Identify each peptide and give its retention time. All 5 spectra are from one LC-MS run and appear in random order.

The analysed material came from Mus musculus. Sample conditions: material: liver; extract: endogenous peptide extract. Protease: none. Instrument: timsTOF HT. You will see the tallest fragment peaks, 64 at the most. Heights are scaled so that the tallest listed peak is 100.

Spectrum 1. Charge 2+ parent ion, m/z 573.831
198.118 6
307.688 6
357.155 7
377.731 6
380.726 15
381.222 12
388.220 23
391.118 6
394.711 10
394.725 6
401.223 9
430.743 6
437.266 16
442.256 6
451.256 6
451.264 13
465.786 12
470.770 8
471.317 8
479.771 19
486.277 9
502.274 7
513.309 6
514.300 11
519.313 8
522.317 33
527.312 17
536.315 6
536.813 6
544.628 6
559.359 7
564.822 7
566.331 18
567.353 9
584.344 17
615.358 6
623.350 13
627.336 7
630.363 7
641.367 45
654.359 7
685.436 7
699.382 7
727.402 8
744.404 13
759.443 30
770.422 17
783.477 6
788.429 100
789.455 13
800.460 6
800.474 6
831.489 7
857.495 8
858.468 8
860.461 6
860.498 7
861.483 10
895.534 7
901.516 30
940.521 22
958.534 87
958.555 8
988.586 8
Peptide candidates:
1) ASKTPVGFIGLG: 0.99
Marked peaks: 759.443 y8, 860.498 y9, 988.586 y10, 388.220 b4, 584.344 b6, 641.367 b7, 788.429 b8, 394.725 b8^2+, 901.516 b9, 451.264 b9^2+, 958.534 b10, 479.771 b10^2+, 536.315 b11^2+, 486.277 y10-NH3^2+, 566.331 b6-H2O, 623.350 b7-H2O, 770.422 b8-H2O, 442.256 b9-H2O^2+, 940.521 b10-H2O, 470.770 b10-H2O^2+, 527.312 b11-H2O^2+, 564.822 precursor-H2O^2+, 401.223 int PVGF, 536.813 b11^2+ M+1
tR = 34.6 min

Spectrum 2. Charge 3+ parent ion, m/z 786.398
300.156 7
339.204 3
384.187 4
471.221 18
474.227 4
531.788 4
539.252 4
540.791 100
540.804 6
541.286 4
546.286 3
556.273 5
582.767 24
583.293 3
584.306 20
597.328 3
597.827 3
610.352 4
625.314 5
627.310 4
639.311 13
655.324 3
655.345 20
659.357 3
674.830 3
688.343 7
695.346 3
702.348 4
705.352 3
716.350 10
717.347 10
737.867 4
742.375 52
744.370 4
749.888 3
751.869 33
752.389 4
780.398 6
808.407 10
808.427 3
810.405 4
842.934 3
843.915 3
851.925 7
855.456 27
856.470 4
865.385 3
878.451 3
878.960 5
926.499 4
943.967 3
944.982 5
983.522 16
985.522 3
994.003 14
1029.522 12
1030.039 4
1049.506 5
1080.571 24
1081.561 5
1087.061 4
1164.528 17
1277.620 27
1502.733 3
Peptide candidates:
1) DALANAAGHLDDLPGALSALSDLH: 0.99
Marked peaks: 384.187 y3, 471.221 y4, 584.306 y5, 655.345 y6, 742.375 y7, 855.456 y8, 926.499 y9, 983.522 y10, 1080.571 y11, 540.791 y11^2+, 597.328 y12^2+, 994.003 y20^2+, 1029.522 y21^2+, 300.156 b3, 556.273 b6, 627.310 b7, 1049.506 b11, 1164.528 b12, 582.767 b12^2+, 1277.620 b13, 639.311 b13^2+, 716.350 b15^2+, 1502.733 b16, 751.869 b16^2+, 808.407 b17^2+, 851.925 b18^2+, 531.788 y11-H2O^2+, 539.252 b6-NH3, 842.934 b18-H2O^2+, 878.451 b19-H2O^2+, 780.398 precursor-H2O^3+, 339.204 int LPGA, 597.827 y12^2+ M+1, 878.960 b19-H2O^2+ M+1
tR = 50.5 min

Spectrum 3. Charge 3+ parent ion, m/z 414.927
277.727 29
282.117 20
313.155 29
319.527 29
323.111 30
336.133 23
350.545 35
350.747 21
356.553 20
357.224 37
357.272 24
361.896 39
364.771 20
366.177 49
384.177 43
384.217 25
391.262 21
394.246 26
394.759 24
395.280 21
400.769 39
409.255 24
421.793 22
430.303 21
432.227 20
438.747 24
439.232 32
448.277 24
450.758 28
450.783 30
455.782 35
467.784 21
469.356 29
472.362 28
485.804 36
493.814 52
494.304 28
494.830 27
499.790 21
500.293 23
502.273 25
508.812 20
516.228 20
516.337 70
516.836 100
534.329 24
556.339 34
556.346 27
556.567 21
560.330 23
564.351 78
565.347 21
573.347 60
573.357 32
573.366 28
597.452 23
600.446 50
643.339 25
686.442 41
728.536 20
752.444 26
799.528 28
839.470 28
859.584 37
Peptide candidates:
1) PNTAMKKKVLL: 0.99
Marked peaks: 600.446 y5, 728.536 y6, 364.771 y6^2+, 859.584 y7, 516.337 y9^2+, 573.357 y10^2+, 313.155 b3, 499.790 b9^2+, 556.339 b10^2+, 564.351 y10-H2O^2+, 366.177 b4-H2O, 409.255 precursor-NH3^3+, 432.227 int TAMK, 500.293 b9^2+ M+1
tR = 11.7 min

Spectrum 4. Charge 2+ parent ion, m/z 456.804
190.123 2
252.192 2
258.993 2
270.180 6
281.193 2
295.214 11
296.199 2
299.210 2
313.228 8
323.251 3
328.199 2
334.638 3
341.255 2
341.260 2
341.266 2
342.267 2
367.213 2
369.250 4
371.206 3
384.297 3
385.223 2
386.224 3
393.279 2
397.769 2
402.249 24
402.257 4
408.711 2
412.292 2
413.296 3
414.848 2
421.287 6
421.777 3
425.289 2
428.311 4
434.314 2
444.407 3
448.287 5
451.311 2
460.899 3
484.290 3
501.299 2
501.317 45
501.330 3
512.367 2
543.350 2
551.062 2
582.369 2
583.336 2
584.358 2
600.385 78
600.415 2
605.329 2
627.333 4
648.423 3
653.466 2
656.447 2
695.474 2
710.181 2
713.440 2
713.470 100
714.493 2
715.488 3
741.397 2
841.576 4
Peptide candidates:
1) AKLVVGLRG: 0.99
Marked peaks: 402.249 y4, 501.317 y5, 600.385 y6, 713.470 y7, 841.576 y8, 421.287 y8^2+, 313.228 b3, 412.292 b4, 328.199 y3-NH3, 385.223 y4-NH3, 484.290 y5-NH3, 295.214 b3-H2O, 296.199 b3-NH3, 384.297 a4, 448.287 precursor-NH3^2+, 341.255 int KLV, 369.250 int LVVG
tR = 16.8 min

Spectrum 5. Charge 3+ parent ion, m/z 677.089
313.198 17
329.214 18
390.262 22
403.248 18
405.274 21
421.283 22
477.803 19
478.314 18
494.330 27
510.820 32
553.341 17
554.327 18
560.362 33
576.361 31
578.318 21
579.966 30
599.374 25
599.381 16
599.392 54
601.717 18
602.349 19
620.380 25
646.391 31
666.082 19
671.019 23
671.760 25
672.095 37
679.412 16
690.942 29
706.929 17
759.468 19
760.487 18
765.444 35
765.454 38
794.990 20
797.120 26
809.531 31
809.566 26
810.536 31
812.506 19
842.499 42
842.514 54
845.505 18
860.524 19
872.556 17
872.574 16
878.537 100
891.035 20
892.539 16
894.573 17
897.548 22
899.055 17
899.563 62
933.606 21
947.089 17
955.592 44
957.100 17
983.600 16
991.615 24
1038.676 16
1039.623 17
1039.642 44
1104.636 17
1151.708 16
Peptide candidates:
1) KFLPLPLTQLLSKFGLLT: 0.99
Marked peaks: 403.248 y4, 765.454 y7, 878.537 y8, 991.615 y9, 599.392 b5, 809.531 b7, 405.274 b7^2+, 1151.708 b10, 576.361 b10^2+, 842.514 b15^2+, 899.055 b16^2+, 955.592 b17^2+, 860.524 y8-H2O, 602.349 y11-NH3^2+, 706.929 y13-H2O^2+, 812.506 y15-NH3^2+, 679.412 b6-NH3, 510.820 b9-H2O^2+, 947.089 b17-NH3^2+, 421.283 int LPLP, 810.536 b7 M+1
tR = 57.3 min